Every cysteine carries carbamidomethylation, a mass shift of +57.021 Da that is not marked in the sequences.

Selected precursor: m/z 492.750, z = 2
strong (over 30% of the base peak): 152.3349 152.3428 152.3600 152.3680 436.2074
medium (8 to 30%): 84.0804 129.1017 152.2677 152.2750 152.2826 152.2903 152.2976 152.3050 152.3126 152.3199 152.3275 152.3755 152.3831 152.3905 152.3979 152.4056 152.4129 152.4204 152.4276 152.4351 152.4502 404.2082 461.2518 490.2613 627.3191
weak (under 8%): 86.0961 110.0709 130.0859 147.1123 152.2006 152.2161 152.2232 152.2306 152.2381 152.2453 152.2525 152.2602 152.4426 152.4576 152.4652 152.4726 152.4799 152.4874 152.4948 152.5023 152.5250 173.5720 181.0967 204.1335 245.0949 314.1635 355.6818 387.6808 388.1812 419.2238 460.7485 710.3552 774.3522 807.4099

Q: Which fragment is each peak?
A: 147.11: y1 +K, 204.13: y2 +G, 419.22: y5 +SGA, 490.26: y6 +A, 627.32: y7 +H, 314.16: y7²⁺, 774.35: y8 +M(ox), 387.68: y8²⁺, 436.21: y9²⁺ +P, 129.10: y1-H2O, 130.09: y1-NH3, 710.36: y8-CH4SO, 355.68: y8-CH4SO²⁺, 807.41: y9-CH4SO, 404.21: y9-CH4SO²⁺, 460.75: precursor-CH4SO²⁺, 84.08: imm. K-NH3, 86.10: imm. L/I, 110.07: imm. H

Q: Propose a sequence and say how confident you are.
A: LPM(ox)HASGAGK [0.99]

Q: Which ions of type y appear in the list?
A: y1, y2, y5, y6, y7, y8 and y9.

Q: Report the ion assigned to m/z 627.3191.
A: The peak at m/z 627.3191 is the ion y7, which here means the last 7 residues (HASGAGK), charge 1+.